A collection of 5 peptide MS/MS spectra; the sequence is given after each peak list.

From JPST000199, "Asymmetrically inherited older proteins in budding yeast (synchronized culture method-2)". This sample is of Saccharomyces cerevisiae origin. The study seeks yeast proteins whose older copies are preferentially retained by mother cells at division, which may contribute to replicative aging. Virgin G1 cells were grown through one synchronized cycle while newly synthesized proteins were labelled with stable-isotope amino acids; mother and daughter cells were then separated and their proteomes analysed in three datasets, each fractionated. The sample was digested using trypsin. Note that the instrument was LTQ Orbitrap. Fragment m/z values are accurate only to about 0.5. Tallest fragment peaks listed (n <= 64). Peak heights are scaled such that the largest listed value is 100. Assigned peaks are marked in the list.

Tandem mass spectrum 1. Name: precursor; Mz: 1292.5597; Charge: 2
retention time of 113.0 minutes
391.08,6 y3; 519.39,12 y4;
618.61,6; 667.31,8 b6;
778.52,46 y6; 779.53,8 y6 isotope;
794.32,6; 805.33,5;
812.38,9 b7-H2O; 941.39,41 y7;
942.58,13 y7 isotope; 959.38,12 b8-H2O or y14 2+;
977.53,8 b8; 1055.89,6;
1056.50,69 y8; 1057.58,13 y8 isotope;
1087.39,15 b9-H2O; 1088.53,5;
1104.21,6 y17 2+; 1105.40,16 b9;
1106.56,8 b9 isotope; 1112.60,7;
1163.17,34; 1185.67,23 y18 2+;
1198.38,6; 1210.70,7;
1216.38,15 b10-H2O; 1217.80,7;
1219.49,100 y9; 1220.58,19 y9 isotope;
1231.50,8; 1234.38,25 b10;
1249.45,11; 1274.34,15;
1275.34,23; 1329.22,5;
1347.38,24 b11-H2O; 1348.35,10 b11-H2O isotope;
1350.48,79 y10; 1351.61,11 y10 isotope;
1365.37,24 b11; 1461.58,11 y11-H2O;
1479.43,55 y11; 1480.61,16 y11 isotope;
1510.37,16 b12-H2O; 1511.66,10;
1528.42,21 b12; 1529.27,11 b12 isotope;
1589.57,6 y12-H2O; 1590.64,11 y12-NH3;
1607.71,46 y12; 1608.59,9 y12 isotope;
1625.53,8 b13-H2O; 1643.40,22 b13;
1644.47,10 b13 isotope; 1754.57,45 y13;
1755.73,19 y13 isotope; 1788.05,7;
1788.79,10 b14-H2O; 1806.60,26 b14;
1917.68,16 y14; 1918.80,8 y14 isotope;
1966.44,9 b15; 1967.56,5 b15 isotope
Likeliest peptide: ITYSSDYFQEMYDYC(cam)VQMIK
Confidence: very high
Modified residues: carbamidomethylation on C15
Protein: Glutamate--tRNA ligase, cytoplasmic (GUS1, P46655)
Location: 270-289
Residues the ladder does not order: I1-T2, S4-D6, M18-K20

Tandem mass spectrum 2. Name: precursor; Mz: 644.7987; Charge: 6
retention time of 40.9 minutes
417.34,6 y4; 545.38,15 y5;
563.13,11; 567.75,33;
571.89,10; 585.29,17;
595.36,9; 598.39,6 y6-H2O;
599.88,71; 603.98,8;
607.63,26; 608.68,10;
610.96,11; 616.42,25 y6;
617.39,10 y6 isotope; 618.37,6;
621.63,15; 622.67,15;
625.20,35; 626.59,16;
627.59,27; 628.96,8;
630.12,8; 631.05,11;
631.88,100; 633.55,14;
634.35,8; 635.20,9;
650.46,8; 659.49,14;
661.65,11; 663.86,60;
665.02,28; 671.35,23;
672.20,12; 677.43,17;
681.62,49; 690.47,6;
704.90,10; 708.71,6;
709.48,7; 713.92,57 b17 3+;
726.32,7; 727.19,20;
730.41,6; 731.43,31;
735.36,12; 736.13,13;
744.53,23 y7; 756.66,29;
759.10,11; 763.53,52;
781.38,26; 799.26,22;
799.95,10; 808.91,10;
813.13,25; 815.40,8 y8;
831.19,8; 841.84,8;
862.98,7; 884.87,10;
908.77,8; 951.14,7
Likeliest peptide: NHQYSSPDHHHHYNQQQQQQQAQAQAQAQAQAK
Confidence: high
Modified residues: none
Protein: Casein kinase I homolog 2 (YCK2, P23292)
Location: 398-430
Residues the ladder does not order: N1-Q17, Q18-Q25, A30-K33

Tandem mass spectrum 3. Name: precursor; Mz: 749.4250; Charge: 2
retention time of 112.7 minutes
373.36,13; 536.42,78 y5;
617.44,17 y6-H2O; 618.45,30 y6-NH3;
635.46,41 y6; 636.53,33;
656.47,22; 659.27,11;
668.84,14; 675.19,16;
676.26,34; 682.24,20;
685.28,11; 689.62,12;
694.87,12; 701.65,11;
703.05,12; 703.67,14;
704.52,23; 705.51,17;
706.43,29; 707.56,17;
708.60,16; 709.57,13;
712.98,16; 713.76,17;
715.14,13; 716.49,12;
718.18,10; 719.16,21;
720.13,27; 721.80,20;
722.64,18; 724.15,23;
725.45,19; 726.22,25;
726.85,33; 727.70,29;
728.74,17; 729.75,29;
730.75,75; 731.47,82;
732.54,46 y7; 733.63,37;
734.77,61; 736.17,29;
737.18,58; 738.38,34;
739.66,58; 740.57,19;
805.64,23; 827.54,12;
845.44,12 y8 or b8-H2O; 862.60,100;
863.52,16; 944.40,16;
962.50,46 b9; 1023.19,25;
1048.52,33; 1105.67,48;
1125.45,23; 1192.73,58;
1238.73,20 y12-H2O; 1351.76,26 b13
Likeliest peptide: QIPAENLPVKFGGK
Confidence: high
Modified residues: none
Protein: SEC14 cytosolic factor (SEC14, P24280)
Location: 254-267
Residues the ladder does not order: Q1-L7, K10-G13

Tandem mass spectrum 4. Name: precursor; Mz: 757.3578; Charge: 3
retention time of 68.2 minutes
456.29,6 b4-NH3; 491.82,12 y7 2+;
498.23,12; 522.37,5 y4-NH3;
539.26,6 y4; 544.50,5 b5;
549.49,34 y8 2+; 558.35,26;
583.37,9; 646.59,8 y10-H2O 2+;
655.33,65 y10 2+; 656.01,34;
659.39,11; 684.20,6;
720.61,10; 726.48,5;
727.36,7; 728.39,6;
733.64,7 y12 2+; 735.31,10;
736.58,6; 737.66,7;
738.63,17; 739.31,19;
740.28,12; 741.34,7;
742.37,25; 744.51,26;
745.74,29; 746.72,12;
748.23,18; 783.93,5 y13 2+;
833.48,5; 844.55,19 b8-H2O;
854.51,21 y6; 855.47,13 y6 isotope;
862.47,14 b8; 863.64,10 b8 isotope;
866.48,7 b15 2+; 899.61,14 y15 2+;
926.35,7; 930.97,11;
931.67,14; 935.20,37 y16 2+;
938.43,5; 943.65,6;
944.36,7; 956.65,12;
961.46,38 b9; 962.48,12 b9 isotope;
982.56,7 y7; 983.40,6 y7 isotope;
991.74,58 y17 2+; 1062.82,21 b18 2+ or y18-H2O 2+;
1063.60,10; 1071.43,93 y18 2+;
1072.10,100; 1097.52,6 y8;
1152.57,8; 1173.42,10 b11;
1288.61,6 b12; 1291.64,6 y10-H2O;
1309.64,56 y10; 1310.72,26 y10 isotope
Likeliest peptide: KC(cam)IAAC(cam)TGVPDDKWEQTYK
Confidence: very high
Modified residues: carbamidomethylation on C2 and carbamidomethylation on C6
Protein: Fatty acid synthase subunit beta (FAS1, P07149)
Location: 819-837
Residues the ladder does not order: P10-D11, W14-E15, Q16-K19

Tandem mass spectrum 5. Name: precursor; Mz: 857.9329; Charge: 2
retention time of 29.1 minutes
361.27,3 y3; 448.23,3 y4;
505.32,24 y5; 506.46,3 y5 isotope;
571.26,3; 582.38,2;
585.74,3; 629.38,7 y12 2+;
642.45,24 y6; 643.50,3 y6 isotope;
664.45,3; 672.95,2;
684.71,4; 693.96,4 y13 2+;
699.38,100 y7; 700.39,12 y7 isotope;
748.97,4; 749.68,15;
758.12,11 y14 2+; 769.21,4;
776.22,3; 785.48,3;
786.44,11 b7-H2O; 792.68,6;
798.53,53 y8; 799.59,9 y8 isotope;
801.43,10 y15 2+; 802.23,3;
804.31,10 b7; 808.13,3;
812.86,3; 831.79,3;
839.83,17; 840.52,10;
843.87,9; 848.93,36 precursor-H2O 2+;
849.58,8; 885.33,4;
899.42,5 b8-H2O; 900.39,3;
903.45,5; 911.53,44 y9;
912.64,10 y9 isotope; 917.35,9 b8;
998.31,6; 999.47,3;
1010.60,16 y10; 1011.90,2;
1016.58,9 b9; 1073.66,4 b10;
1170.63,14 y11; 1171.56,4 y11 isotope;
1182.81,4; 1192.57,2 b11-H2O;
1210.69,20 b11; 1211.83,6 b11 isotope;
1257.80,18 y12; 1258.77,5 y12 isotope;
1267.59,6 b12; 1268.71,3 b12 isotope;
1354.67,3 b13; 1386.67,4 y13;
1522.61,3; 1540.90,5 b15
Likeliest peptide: ISQESC(cam)VIVGHGSSVR
Confidence: very high
Modified residues: carbamidomethylation on C6
Protein: Phosphoglycerate mutase 3 (GPM3, Q12326)
Location: 225-240
Residues the ladder does not order: S14-V15